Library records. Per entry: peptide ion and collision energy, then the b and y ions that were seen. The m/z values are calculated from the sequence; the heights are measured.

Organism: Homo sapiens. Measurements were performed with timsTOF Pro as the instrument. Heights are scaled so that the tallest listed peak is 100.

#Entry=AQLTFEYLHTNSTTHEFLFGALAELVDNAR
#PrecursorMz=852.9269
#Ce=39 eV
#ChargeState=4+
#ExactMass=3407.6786
ProductMz & relative abundance & label \\
1424.699 & 13 & y25++ \\
1261.621 & 18 & b22++ \\
1205.079 & 37 & b21++ \\
1204.600 & 23 & b10 \\
1169.561 & 51 & b20++ \\
1128.601 & 19 & y11 \\
1103.552 & 36 & b9 \\
1103.050 & 34 & y20++ \\
1071.579 & 20 & y10 \\
1067.516 & 37 & b18++ \\
1010.974 & 24 & b17++ \\
1000.542 & 40 & y9 \\
937.439 & 43 & b16++ \\
901.465 & 29 & y16++ \\
887.458 & 69 & y8 \\
872.918 & 22 & b15++ \\
853.409 & 15 & b7 \\
816.421 & 38 & y7 \\
804.389 & 28 & b14++ \\
768.414 & 22 & y14++ \\
703.341 & 43 & b12++ \\
687.378 & 30 & y6 \\
574.294 & 100 & y5 \\
536.293 & 39 & y10++ \\
500.775 & 37 & y9++ \\
475.226 & 55 & y4 \\
444.233 & 43 & y8++ \\
414.235 & 5 & b4 \\
360.199 & 16 & y3 \\
313.187 & 21 & b3 \\
287.651 & 46 & y5++ \\
238.117 & 51 & y4++ \\
$$$$

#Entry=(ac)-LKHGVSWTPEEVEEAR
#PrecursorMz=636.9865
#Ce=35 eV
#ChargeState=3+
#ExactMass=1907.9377
ProductMz & relative abundance & label \\
1306.643 & 46 & b11 \\
850.457 & 48 & b7 \\
832.402 & 25 & b14++ \\
703.359 & 63 & b12++ \\
653.825 & 64 & b11++ \\
603.310 & 100 & y5 \\
577.346 & 59 & b5 \\
504.241 & 36 & y4 \\
476.256 & 53 & b8++ \\
425.732 & 72 & b7++ \\
$$$$

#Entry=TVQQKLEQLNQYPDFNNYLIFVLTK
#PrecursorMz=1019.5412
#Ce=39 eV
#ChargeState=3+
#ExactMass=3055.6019
ProductMz & relative abundance & label \\
1348.690 & 43 & b22++ \\
1299.155 & 31 & b21++ \\
1225.621 & 17 & b20++ \\
995.009 & 45 & y16++ \\
955.521 & 12 & b8 \\
916.963 & 100 & b15++ \\
843.428 & 47 & b14++ \\
827.462 & 66 & b7 \\
792.427 & 12 & y13++ \\
737.388 & 44 & b12++ \\
720.465 & 39 & y6 \\
655.857 & 55 & b11++ \\
607.381 & 50 & y5 \\
585.336 & 45 & b5 \\
460.313 & 31 & y4 \\
361.245 & 56 & y3 \\
230.660 & 5 & y4++ \\
$$$$

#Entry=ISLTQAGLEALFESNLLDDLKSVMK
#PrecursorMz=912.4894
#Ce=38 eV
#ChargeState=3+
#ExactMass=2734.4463
ProductMz & relative abundance & label \\
1311.688 & 59 & y24++ \\
1211.630 & 43 & y22++ \\
1097.620 & 51 & b11 \\
1097.077 & 100 & y20++ \\
1033.048 & 48 & y18++ \\
976.506 & 78 & y17++ \\
935.487 & 61 & y8 \\
913.499 & 44 & b9 \\
876.466 & 62 & y15++ \\
820.460 & 44 & y7 \\
746.390 & 52 & y13++ \\
614.351 & 61 & b6 \\
581.331 & 9 & y10++ \\
543.314 & 82 & b5 \\
415.255 & 61 & b4 \\
377.222 & 18 & y3 \\
$$$$

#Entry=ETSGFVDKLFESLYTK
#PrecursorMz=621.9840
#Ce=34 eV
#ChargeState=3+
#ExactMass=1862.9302
ProductMz & relative abundance & label \\
1243.657 & 64 & y10 \\
1124.562 & 40 & b10 \\
1000.535 & 36 & y8 \\
887.451 & 53 & y7 \\
867.951 & 71 & y15++ \\
773.911 & 94 & y13++ \\
740.383 & 36 & y6 \\
671.866 & 76 & y11++ \\
622.332 & 100 & y10++ \\
611.340 & 71 & y5 \\
524.308 & 88 & y4 \\
411.224 & 81 & y3 \\
248.160 & 94 & y2 \\
$$$$

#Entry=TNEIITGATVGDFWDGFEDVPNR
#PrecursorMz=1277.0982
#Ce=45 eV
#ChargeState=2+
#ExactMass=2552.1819
ProductMz & relative abundance & label \\
1234.549 & 8 & y10 \\
1048.469 & 22 & y9 \\
1000.531 & 11 & b10 \\
933.442 & 44 & y8 \\
901.463 & 42 & b9 \\
800.415 & 45 & b8 \\
729.353 & 39 & y6 \\
672.356 & 39 & b6 \\
600.310 & 52 & y5 \\
571.309 & 53 & b5 \\
485.283 & 43 & y4 \\
458.225 & 66 & b4 \\
386.215 & 100 & y3 \\
345.140 & 88 & b3 \\
$$$$

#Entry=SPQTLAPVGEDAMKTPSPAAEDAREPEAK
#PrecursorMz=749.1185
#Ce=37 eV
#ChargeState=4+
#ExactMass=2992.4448
ProductMz & relative abundance & label \\
1234.092 & 63 & y24++ \\
1198.574 & 40 & y23++ \\
1100.513 & 61 & y21++ \\
1095.532 & 49 & b11 \\
1072.002 & 55 & y20++ \\
1044.496 & 31 & y9 \\
915.453 & 63 & y8 \\
914.449 & 35 & y17++ \\
848.929 & 61 & y16++ \\
800.426 & 100 & y7 \\
794.441 & 64 & b8 \\
784.881 & 54 & y15++ \\
734.357 & 82 & y14++ \\
642.315 & 59 & y12++ \\
598.320 & 63 & b6 \\
573.288 & 7 & y5 \\
558.270 & 73 & y10++ \\
414.198 & 86 & b4 \\
313.151 & 82 & b3 \\
$$$$